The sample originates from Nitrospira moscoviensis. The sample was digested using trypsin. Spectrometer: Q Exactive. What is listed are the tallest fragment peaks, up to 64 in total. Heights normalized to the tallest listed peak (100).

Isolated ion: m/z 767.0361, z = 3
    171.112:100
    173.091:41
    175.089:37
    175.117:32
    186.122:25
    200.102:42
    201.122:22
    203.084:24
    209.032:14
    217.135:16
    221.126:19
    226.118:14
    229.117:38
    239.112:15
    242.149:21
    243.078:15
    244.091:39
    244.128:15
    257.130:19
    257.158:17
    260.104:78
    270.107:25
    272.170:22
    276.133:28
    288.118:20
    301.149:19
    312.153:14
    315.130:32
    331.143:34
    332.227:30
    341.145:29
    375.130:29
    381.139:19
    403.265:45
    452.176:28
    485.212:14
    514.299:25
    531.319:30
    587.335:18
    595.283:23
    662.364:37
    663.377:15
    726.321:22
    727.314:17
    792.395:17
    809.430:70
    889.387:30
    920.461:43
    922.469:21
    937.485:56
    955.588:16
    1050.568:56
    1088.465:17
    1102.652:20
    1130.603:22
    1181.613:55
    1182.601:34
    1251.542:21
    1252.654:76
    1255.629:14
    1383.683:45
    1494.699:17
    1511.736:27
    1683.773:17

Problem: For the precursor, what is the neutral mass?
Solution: By the relation M = (m/z − 1.00728) × 3, M is 2298.086 Da.

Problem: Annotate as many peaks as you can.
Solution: 332.23 [y3], 403.27 [y4], 531.32 [y5], 662.36 [y6], 809.43 [y7], 937.49 [y8], 1050.57 [y9], 1181.61 [y10], 1252.65 [y11], 1383.68 [y12], 1511.74 [y13], 171.11 [b2], 514.30 [y5-NH3], 792.40 [y7-NH3], 920.46 [y8-NH3], 1494.70 [y13-NH3], 226.12 [int ATA-H2O], 244.13 [int ATA], 257.16 [int AGK], 270.11 [int DAT-H2O], 288.12 [int DAT], 301.15 [int TAQ], 315.13 [int QDA], 331.14 [int AMQ], 375.13 [int MQD]

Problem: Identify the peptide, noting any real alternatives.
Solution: VAMQDATAQMAMLQFMQAGKK 99%

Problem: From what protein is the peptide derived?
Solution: Aconitate hydratase A (acnA, A0A0K2G845), residues 61 to 81.

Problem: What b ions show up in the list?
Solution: b2.

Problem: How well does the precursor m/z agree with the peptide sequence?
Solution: The computed m/z is 767.0404; the error is therefore -5.6 ppm.

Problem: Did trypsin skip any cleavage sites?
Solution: Missed cleavages: 1; C-terminal to K20.